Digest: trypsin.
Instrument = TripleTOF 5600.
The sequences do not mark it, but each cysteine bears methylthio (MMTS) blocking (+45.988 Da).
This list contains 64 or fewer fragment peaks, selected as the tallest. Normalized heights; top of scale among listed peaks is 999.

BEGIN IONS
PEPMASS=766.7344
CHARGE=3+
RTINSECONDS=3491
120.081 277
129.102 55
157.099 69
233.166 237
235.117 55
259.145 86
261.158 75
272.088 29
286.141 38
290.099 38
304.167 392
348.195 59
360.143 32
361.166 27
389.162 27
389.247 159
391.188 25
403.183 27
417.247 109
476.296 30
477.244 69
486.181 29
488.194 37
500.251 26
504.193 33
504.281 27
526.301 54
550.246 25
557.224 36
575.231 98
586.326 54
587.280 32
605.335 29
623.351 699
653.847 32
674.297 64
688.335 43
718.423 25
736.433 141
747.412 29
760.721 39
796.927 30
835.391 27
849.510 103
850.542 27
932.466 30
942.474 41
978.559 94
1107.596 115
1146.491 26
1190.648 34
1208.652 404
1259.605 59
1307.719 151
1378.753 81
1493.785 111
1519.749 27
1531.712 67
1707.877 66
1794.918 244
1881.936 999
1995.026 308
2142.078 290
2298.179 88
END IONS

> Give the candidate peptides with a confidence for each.
GVFISSDVDAVTEELLPHLEK (prob. 0.99)

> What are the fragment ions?
mz,ion
1881.936,y17
623.351,y5
1208.652,y10
304.167,b3
1995.026,y18
2142.078,y19
120.081,F immonium
1794.918,y16
233.166,int FI-CO
389.247,y3
1307.719,y11
736.433,y6
1107.596,y9
1493.785,y13
417.247,b4
849.510,y7
978.559,y8
2298.179,precursor
1378.753,y12
261.158,int FI
157.099,b2
477.244,int PHLE
1707.877,y15
348.195,int FIS
129.102,a2
235.117,int PH
526.301,y4
688.335,b7-H2O
760.721,precursor-H2O 3+
286.141,int VDA
290.099,int SSD
1190.648,y10-H2O
360.143,int TEE
796.927,y14 2+
932.466,y17-H2O 2+
605.335,y5-H2O
272.088,int SSD-H2O
504.281,b5
403.183,int ISSD
389.162,int SSDV
718.423,y6-H2O